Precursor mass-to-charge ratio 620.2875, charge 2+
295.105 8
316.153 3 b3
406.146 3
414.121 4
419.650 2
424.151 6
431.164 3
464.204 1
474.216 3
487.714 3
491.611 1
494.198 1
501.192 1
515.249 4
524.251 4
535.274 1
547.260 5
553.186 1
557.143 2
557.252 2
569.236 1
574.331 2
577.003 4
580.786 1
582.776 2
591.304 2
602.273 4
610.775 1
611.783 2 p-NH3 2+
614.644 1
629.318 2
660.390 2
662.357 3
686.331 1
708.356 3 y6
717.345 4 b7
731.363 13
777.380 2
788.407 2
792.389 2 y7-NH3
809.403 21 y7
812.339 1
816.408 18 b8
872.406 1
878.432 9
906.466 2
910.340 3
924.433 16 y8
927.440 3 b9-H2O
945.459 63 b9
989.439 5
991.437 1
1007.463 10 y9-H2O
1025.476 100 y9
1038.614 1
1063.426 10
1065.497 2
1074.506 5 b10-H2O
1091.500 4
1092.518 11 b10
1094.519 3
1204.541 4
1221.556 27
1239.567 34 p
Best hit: DVTDTKGVEFE
Probability: 0.99
Elemental formula: C53H82N12O22 | Precursor mass error: -5.0 ppm | Cleavages seen: 8 of 10 | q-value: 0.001 | Organism: Caenorhabditis elegans | Residues whose order the peaks leave open: D1-V2, K6-G7

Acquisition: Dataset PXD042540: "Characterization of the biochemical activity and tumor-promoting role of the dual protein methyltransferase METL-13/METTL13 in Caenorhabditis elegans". The sample is from Caenorhabditis elegans. The protease used was Glu-C.